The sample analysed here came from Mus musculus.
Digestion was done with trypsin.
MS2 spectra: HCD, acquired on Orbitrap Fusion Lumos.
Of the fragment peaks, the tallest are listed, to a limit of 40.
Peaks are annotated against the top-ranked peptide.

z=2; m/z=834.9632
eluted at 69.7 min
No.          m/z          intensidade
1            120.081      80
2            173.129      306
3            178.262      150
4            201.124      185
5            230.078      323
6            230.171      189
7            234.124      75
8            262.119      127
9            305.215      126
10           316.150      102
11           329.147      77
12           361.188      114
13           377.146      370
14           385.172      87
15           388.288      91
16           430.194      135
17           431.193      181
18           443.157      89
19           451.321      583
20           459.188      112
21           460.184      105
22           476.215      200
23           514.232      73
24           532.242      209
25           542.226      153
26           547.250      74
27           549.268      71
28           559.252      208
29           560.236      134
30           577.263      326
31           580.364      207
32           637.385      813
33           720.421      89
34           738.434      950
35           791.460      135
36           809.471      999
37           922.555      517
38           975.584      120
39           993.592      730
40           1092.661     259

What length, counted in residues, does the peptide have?
It contains 13 residues.

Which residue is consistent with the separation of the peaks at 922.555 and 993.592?
The separation is 71.037, consistent with alanine (A) at residue mass 71.037.

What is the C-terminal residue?
Lysine, symbol K.

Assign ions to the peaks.
- y1, 451.321
- y2, 580.364
- y3, 637.385
- y4, 738.434
- y5, 809.471
- y6, 922.555
- y7, 993.592
- y8, 1092.661
- b2, 201.124
- b3, 316.150
- b4, 430.194
- b5, 577.263
- y4-H2O, 720.421
- y5-H2O, 791.460
- y7-H2O, 975.584
- b5-H2O, 559.252
- b5-NH3, 560.236
- a2, 173.129
- a5, 549.268
- DN internal, 230.078
- NF-CO internal, 234.124
- NF internal, 262.119
- VDN internal, 329.147
- NFV internal, 361.188
- DNF internal, 377.146
- VDNF internal, 476.215
- Imm-F, 120.081
- intact tag, 305.215

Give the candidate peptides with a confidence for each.
  TVDNFVALATGEK(tmtpro) - 99%